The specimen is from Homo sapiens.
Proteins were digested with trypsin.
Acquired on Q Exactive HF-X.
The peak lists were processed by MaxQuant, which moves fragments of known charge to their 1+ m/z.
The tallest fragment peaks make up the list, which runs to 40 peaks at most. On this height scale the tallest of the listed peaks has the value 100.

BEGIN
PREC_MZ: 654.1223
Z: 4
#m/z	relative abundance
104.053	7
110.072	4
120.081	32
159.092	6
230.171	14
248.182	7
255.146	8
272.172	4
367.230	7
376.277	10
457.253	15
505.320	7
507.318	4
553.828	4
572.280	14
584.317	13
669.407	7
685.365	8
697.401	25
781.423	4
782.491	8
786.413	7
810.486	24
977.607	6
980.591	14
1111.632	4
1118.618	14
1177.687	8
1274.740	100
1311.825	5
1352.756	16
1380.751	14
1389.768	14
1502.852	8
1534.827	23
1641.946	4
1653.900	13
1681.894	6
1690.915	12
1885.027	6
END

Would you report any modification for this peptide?
Yes. Present: a TMT 6/10/11-plex tag on K16 and a TMT 6/10/11-plex tag on K19.

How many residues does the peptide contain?
19 residues in total.

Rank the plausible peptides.
NRELAILLGMLDPAEK(tmt)DEK(tmt) 0.99

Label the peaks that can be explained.
mz,ion
104.053,M immonium
230.171,cleaved tag
376.277,y1
505.320,y2
553.828,y5++
584.317,b5
669.407,a6
697.401,b6
782.491,a7
810.486,b7
977.607,y4
980.591,b9
1111.632,b10
1177.687,y6
1274.740,y7
1389.768,y8
1502.852,y9
1690.915,y11

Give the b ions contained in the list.
b5, b6, b7, b9 and b10.

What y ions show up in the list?
y1, y2, y4, y5, y6, y7, y8, y9 and y11.

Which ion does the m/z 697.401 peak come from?
m/z 697.401 is labelled b6, which refers to the first 6 residues (NRELAI), charge 1+.

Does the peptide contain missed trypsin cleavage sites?
The chain stayed uncut after R2 and K16, which makes 2.